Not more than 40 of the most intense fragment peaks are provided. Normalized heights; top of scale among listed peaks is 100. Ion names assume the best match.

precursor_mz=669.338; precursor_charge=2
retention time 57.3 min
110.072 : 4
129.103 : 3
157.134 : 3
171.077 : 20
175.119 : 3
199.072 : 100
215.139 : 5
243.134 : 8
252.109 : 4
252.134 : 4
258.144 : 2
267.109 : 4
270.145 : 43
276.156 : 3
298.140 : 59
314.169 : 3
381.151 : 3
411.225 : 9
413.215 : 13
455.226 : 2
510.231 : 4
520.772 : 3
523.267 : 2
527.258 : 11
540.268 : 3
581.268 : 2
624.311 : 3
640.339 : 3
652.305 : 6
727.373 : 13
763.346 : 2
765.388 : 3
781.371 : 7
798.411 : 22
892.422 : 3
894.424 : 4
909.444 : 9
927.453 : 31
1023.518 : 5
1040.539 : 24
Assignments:
* 276.156 = y(2) +EK
* 413.215 = y(3) +H
* 527.258 = y(4) +N
* 640.339 = y(5) +I
* 727.373 = y(6) +S
* 798.411 = y(7) +A
* 927.453 = y(8) +E
* 1040.539 = y(9) +I
* 520.772 = y(9)(2+)
* 199.072 = b(2) +(+26)-DG
* 298.140 = b(3) +V
* 411.225 = b(4) +I
* 540.268 = b(5) +E
* 129.103 = y(1)-18
* 258.144 = y(2)-18
* 510.231 = y(4)-17
* 909.444 = y(8)-18
* 455.226 = y(8)-18(2+)
* 1023.518 = y(9)-17
* 171.077 = a(2)
* 270.145 = a(3)
* 215.139 = internal IE-28
* 243.134 = internal IE
* 252.109 = internal NH
* 267.109 = internal HE
* 314.169 = internal IEA
* 381.151 = internal NHE
* 110.072 = immonium H
Ranked matches: {"(+26)-DGVIEASINHEK": 0.90}
Calculated monoisotopic mass: 1336.6623 Da | Backbone bonds with an ion: 9 of 11 | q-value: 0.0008 | Precursor neutral mass: 1336.661 Da | Order taken from the database: D1-G2, E11-K12

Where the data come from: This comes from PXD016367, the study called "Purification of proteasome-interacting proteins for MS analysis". The analysed material came from Homo sapiens. The enzyme used for digestion was trypsin. Run on Q Exactive, fragmented with HCD.